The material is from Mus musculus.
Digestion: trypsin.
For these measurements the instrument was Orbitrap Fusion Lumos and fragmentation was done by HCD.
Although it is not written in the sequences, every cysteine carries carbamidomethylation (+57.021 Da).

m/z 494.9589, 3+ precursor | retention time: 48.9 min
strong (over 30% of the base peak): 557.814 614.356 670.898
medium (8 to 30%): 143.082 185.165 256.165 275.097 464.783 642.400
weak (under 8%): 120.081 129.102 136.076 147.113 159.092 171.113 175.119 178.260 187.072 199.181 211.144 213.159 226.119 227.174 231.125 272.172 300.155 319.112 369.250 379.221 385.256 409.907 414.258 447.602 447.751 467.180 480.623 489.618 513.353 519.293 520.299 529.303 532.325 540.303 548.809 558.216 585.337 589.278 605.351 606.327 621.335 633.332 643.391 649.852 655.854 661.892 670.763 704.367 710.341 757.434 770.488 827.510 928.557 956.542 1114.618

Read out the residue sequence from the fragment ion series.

The precursor's neutral mass is 1481.855 Da, given m/z 494.9589 and charge 3+.

y series, read from the C-terminus, beginning at water plus a proton (19.018):
y1 175.119: +156.101 = R
y2 272.172: +97.053 = P
y3 385.256: +113.084 = L/I
y4 513.353: +128.097 = K
y6 770.488: +257.135 = a gap that fits A + W, or E + K, or R + T (order open)
y7 827.510: +57.022 = G
y8 928.557: +101.047 = T
y? 1114.618: +186.061 = a gap that fits W, or A + D, or E + G (order open)
Subtract the last y ion from the whole peptide (MH+): 368.24 = a gap, not read here

b series, reading in from the N-terminus, initial value a proton (1.007):
b? 143.082: +142.075 = a gap consistent with A + A
b? 256.165: +113.083 = L/I
b? 369.250: +113.085 = L/I

Sequence with mass gaps: <142.075>LL<186.061>TG<257.135>KLPR. Read L as L or I.

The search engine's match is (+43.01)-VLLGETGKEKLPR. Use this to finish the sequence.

Gap 142.075 -> (+43.01)-V (142.074)
Gap 186.061 -> GE (186.064)
Gap 257.135 -> KE (257.138)
The whole peptide comes to 1481.857 Da, against 1481.855 measured.

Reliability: 0.85
Peaks accounted for:
ion	m/z
b_1	143.082
internal LG	171.113
y_1	175.119
internal GE	187.072
internal LL-CO	199.181
internal LP	211.144
internal LL	227.174
b_2	256.165
y_2	272.172
internal LGE	300.155
b_3	369.250
y_3	385.256
y_11^3+	409.907
y_7^2+	414.258
y_12^3+	447.602
y_8^2+	464.783
y_4	513.353
y_9-H2O^2+	520.299
y_9^2+	529.303
y_10-H2O^2+	548.809
y_10^2+	557.814
y_11-H2O^2+	605.351
y_11^2+	614.356
y_12-H2O^2+	661.892
y_12^2+	670.898
y_6	770.488
y_7	827.510
y_8	928.557
y_10	1114.618